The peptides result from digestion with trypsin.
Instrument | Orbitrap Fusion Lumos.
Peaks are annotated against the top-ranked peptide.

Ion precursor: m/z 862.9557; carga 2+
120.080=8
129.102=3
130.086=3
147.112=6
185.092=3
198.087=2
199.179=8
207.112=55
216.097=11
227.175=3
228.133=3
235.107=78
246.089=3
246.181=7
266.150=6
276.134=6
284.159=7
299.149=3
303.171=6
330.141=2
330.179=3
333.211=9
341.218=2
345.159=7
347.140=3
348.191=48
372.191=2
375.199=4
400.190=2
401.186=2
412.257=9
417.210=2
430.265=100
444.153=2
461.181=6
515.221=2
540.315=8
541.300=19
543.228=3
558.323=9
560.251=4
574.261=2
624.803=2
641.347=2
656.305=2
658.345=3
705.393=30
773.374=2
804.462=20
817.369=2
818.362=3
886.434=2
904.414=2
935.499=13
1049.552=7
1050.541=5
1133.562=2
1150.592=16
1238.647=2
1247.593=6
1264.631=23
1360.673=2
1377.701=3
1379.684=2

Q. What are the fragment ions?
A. 120.080 = imm(F); 129.102 = y1-H2O; 130.086 = y1-NH3; 147.112 = y1; 185.092 = int PS; 198.087 = int NT-H2O; 199.179 = int LL-CO; 207.112 = a2; 216.097 = int NT; 227.175 = int LL; 228.133 = int LN; 235.107 = b2; 246.089 = int NM; 246.181 = y2; 266.150 = int PSV-H2O; 276.134 = int FQ; 284.159 = int PSV; 330.141 = int NTN; 330.179 = b3-H2O; 333.211 = y3; 341.218 = int LLN; 345.159 = int NMV; 347.140 = int TNM; 348.191 = b3; 375.199 = int VFQ; 412.257 = y4-H2O; 430.265 = y4; 461.181 = int NTNM; 540.315 = y5-H2O; 541.300 = y5-NH3; 558.323 = y5; 705.393 = y6; 773.374 = b7-NH3; 804.462 = y7; 904.414 = b8-NH3; 935.499 = y8; 1049.552 = y9; 1133.562 = y10-NH3; 1150.592 = y10; 1264.631 = y11

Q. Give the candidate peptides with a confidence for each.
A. SFLLNTNMVFQPSVK (99%)

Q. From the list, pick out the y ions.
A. y1, y2, y3, y4, y5, y6, y7, y8, y9, y10 and y11.

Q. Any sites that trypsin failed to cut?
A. Zero.